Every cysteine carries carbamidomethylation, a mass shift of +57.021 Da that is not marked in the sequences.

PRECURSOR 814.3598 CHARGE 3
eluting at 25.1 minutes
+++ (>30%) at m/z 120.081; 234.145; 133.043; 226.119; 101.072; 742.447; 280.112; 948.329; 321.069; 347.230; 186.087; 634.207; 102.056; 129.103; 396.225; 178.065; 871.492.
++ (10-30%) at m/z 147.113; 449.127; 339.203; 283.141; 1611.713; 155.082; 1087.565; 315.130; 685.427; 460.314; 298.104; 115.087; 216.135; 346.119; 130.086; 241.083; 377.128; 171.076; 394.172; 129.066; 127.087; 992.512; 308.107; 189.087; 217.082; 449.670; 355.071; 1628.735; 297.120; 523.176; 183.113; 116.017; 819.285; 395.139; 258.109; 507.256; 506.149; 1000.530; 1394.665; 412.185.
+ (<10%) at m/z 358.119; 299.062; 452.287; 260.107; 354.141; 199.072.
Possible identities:
1) CCQGQGQEVCFSEEGPQLISK | 99%
Modifications: only the fixed ones; Calculated monoisotopic mass: 2440.0457 Da; Precursor error: +4.8 ppm; Bond coverage: 16 of 20; Residues the ladder does not order: G6-Q7, C10-F11, P16-Q17
Fragment matches: Imm-Q (101.072), Imm-E (102.056), Imm-F (120.081), internal GP-CO (127.087), y1-H2O (129.103), y1-NH3 (130.086), a1 (133.043), y1 (147.113), internal GP (155.082), internal QG (186.087), internal SE-CO (189.087), internal SE-H2O (199.072), y2-H2O (216.135), internal SE (217.082), internal PQ (226.119), y2 (234.145), internal QE (258.109), internal VC (260.107), internal CF-CO (280.112), internal GPQ (283.141), internal GQE-H2O (297.120), internal CF (308.107), internal GQE (315.130), b2 (321.069), internal PQL (339.203), internal CQG (346.119), y3 (347.230), internal CFS-H2O (377.128), internal CFS (395.139), internal GPQL (396.225), internal EGPQ (412.185), b3 (449.127), internal PQLI (452.287), y4 (460.314), b4 (506.149), b5 (634.207), y6 (685.427), y7 (742.447), b7 (819.285), y8 (871.492), b8 (948.329), y9 (1000.530), y10 (1087.565), y12 (1394.665)

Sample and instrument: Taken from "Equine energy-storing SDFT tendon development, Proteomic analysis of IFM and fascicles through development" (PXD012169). Species: Equus caballus. Sample conditions: material: superficial digital flexor tendon fascicles; time: foetus (6-9 months gestation). Enzymatic digestion was performed using trypsin. Instrument for these spectra: Q Exactive.